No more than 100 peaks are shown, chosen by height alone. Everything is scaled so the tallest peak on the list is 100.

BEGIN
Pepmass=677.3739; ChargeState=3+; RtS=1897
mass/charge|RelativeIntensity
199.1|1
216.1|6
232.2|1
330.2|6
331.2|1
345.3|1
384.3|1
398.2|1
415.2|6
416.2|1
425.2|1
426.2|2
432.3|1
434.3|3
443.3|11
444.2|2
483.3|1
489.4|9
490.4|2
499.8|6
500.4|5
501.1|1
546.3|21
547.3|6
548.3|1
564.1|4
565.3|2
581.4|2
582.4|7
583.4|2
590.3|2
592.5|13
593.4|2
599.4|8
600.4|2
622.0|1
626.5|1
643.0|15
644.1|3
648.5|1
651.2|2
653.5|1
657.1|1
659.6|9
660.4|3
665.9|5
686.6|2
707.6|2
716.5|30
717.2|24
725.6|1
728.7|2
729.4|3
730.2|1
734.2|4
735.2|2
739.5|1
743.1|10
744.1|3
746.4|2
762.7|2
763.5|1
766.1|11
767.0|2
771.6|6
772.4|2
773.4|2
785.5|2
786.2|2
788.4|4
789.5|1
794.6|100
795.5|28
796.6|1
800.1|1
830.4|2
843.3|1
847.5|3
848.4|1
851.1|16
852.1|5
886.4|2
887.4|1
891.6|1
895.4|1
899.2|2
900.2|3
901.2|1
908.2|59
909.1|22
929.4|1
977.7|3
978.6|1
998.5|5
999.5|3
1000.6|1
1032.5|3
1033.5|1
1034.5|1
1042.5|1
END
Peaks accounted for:
* 489.4 = y5
* 546.3 = y6
* 659.6 = y7
* 788.4 = y8
* 998.5 = y10
* 499.8 = y10^2+
* 592.5 = y12^2+
* 643.0 = y13^2+
* 716.5 = y14^2+
* 766.1 = y15^2+
* 794.6 = y16^2+
* 851.1 = y17^2+
* 908.2 = y18^2+
* 216.1 = b2
* 330.2 = b3
* 443.3 = b4
* 599.4 = b6
* 746.4 = b7
* 847.5 = b8
* 1032.5 = b10
* 743.1 = b14^2+
* 771.6 = b15^2+
* 900.2 = b18^2+
* 581.4 = b6-H2O
* 582.4 = b6-NH3
* 729.4 = b7-NH3
* 444.2 = b4 13C
* 490.4 = y5 13C
* 547.3 = y6 13C
* 583.4 = b6-NH3 13C
* 600.4 = b6 13C
* 660.4 = y7 13C
* 730.2 = b7-NH3 13C
* 789.5 = y8 13C
* 848.4 = b8 13C
* 999.5 = y10 13C
* 1033.5 = b10 13C
Candidates:
* SQNIGVFTGKPLELGGSLGR: 0.99
PTMs: none | Theoretical neutral mass: 2029.0956 Da | Error: +2.1 ppm | Share of listed intensity explained: 69% | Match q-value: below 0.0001 | Neutral mass: 2029.100 Da | Stretches of unproven order: S1-Q2, G9-K10, P11-L12, G16-L18, G19-R20

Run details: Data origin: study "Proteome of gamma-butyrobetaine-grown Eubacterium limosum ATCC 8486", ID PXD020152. The biological material was derived from Eubacterium limosum. Sample details: strain: ATCC 8486; genome: CP019962.1; material: cells; treatment: gamma-butyrobetaine as growth substrate; dose: 50 mM; medium: defined anaerobic low salt medium. Proteins were digested with trypsin. Measurements were performed with Orbitrap Fusion as the instrument. MS2 resolution: low (0.5 m/z tolerance).